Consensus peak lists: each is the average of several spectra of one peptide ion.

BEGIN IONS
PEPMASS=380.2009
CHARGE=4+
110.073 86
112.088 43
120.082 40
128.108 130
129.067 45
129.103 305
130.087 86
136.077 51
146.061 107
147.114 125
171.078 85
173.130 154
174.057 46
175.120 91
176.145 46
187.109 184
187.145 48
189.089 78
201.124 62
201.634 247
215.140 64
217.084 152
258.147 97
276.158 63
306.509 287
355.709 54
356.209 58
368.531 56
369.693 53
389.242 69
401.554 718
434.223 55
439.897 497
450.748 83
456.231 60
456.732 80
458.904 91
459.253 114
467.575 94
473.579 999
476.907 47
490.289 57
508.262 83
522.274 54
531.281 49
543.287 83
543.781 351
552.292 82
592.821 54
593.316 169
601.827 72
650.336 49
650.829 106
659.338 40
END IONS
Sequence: VTDVADRFPDRAR [firm]
Modified residues: none; Elemental formula: C64H104N22O21; Calculated mass: 1516.7746 Da; Share of listed intensity explained: 65%; Bond coverage: 7 of 12; Residues the ladder does not order: A5-D6, R7-D10, R11-A12
Assignments:
* 112.09 = imm(R-NH3)
* 120.08 = imm(F)
* 173.13 = a2
* 175.12 = y1
* 189.09 = TD-CO internal
* 201.12 = b2
* 201.63 = y3(2+)
* 217.08 = TD internal
* 306.51 = y7(3+)
* 368.53 = y9(3+)
* 401.55 = y10(3+)
* 439.90 = y11(3+)
* 450.75 = y7-NH3(2+)
* 473.58 = y12(3+)
* 508.26 = y8-NH3(2+)
* 543.29 = y9-H2O(2+)
* 543.78 = y9-NH3(2+)
* 552.29 = y9(2+)
* 592.82 = y10-H2O(2+)
* 593.32 = y10-NH3(2+)
* 601.83 = y10(2+)
* 650.34 = y11-H2O(2+)
* 650.83 = y11-NH3(2+)
* 659.34 = y11(2+)

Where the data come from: Sample origin: Escherichia coli. Ion dissociation was performed by HCD.